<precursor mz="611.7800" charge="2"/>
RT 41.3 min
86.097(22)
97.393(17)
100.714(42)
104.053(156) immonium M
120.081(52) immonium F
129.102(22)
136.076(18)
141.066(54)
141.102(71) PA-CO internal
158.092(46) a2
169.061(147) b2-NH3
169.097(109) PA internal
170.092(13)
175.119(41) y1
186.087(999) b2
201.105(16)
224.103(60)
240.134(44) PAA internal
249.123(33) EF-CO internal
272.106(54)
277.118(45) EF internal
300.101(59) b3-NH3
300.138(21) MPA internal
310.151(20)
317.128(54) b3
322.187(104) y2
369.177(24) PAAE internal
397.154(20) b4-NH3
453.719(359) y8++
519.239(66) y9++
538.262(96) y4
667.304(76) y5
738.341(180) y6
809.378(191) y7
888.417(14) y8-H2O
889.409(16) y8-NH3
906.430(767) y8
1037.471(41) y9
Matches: {"ANMPAAESEFR": "99%"}
Modified residues: none | Calculated monoisotopic mass: 1221.5448 Da | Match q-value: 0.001 | Protein match: Alpha-actinin (PLOB_00047588, A0ABN8PTB9) | Protein's organism: Porites lobata | Measured neutral mass: 1221.545 Da | Residues the ladder does not order: A1-N2, S8-E9

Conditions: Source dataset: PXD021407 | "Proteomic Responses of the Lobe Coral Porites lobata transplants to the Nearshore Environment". Organism of origin: Porites lobata. Recorded for this sample: material: coral fragment; extract: host S9 post-mitochondrial protein fraction, tryptic digest. Peptides were generated by digestion with trypsin. For these measurements the instrument was Q Exactive and fragmentation was done by HCD.